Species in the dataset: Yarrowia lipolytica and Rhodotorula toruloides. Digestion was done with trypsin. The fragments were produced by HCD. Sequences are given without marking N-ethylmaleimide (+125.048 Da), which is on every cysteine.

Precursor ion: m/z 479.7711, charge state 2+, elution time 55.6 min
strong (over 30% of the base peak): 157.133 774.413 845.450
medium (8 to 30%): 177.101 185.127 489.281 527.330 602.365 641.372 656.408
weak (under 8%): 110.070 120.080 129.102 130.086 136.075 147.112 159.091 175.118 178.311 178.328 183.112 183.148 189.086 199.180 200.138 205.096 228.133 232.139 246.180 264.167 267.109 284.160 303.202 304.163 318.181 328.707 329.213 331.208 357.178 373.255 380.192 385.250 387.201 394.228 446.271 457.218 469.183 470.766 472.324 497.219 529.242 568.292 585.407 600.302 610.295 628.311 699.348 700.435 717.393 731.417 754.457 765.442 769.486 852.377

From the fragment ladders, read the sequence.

Precursor m/z = 479.7711, charge = 2+, neutral mass = 957.528 Da.

The y series goes from the C-terminus, and its starting value is water plus a proton (19.018):
y1 147.112: +128.094 = K
y2 246.180: +99.068 = V
y3 303.202: +57.022 = G
y4 489.281: +186.079 = W
y5 602.365: +113.084 = L/I
y6 717.393: +115.028 = D
y7 774.413: +57.020 = G
y8 845.450: +71.037 = A
MH+ exceeds the last y ion by 113.08, corresponding to L/I

We read the b series from the N-terminus, starting from a proton (1.007):
b2 185.127: +184.120 = a gap, perhaps A + L/I
b4 357.178: +172.051 = a gap, perhaps D + G

We match the spectrum to LAGDIWGVK, calculated mass 957.528 Da. Telling L from I takes more than these masses.

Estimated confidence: secure
Assignments: 774.413 y7; 845.450 y8; 157.133 a2; 185.127 b2; 602.365 y5; 489.281 y4; 303.202 y3; 717.393 y6; 357.178 b4; 147.112 y1; 129.102 y1-H2O; 470.766 precursor-H2O(2+); 130.086 y1-NH3; 246.180 y2; 159.091 imm(W)